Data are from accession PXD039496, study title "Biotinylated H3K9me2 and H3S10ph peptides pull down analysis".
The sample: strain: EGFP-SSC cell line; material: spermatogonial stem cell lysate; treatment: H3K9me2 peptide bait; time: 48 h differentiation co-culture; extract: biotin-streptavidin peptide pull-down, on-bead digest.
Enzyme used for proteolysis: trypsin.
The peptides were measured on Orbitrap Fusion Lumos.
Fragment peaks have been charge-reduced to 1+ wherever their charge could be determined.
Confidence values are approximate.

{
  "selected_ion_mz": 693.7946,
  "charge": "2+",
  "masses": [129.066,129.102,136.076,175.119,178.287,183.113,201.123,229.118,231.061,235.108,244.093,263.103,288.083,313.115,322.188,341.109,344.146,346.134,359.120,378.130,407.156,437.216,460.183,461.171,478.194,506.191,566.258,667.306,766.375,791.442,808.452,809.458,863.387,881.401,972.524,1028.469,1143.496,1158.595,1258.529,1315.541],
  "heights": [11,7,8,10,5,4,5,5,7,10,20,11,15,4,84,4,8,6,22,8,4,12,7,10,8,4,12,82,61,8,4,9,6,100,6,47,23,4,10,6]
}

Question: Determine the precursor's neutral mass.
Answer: 1385.575 Da. Working: subtract the proton mass 1.00728 from the m/z, then multiply by 2.

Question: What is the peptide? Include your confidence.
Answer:
  AGDDFDVTEDFR (confidence 99%)

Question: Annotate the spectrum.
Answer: 129.066 b2+ | 175.119 y1+ | 183.113 VT-H2O internal | 201.123 VT internal | 231.061 DD internal | 235.108 DF-CO internal | 244.093 b3+ | 263.103 DF internal | 288.083 GDD internal | 322.188 y2+ | 341.109 b4-H2O+ | 359.120 b4+ | 378.130 DDF internal | 437.216 y3+ | 478.194 a5+ | 506.191 b5+ | 566.258 y4+ | 667.306 y5+ | 766.375 y6+ | 863.387 y7-H2O+ | 881.401 y7+ | 1028.469 y8+ | 1143.496 y9+ | 1258.529 y10+ | 1315.541 y11+

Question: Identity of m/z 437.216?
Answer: The ion y3+ accounts for m/z 437.216: the last 3 residues (DFR), charge 1+.

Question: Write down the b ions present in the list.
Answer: b2, b3, b4 and b5.

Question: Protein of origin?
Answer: Ribosome production factor 2 homolog (Rpf2, Q9JJ80), residues 146 to 157.

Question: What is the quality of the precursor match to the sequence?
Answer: Compared with the calculated m/z (693.7940), the error amounts to +0.8 ppm.